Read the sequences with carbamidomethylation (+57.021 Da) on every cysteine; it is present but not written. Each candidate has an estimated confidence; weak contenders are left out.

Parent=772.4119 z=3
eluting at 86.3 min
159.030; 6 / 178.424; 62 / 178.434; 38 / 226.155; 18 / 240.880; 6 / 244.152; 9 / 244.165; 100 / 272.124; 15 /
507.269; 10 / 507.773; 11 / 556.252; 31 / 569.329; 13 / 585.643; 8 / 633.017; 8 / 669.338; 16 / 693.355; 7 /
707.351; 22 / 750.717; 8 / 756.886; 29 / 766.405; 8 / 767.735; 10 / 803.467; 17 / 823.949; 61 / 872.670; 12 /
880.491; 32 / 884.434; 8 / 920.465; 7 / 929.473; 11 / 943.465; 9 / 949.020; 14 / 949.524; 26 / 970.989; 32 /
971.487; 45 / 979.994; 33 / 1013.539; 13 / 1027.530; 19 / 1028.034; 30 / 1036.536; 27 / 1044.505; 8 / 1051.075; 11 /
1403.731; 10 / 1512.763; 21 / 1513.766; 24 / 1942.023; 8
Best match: S[Formyl]VGFHLPSREFQVPTFTIPK (medium, 70%) or [Formyl]-SVGFHLPSREFQVPTFTIPK (very low, 20%)
Organism: Homo sapiens | Neutral mass: 2314.214 Da
Annotation (first sequence):
226.155  y2-H2O
244.165  y2
272.124  b3
556.252  b5
669.338  b6
707.351  b12++
756.886  b13++
766.405  precursor-H2O+++
803.467  y7
823.949  y14++
880.491  y15++
920.465  b16-H2O++
929.473  b16++
949.020  y16++
949.524  y16++ M+1
970.989  b17-H2O++
971.487  b17-NH3++
979.994  b17++
1013.539  y17-H2O++
1027.530  b18-H2O++
1028.034  b18-NH3++
1036.536  b18++
1051.075  y18++
1512.763  b13
1513.766  b13 M+1

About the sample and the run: Organism(s): Homo sapiens. The proteins had been digested by trypsin. Measured on Orbitrap Fusion Lumos (HCD).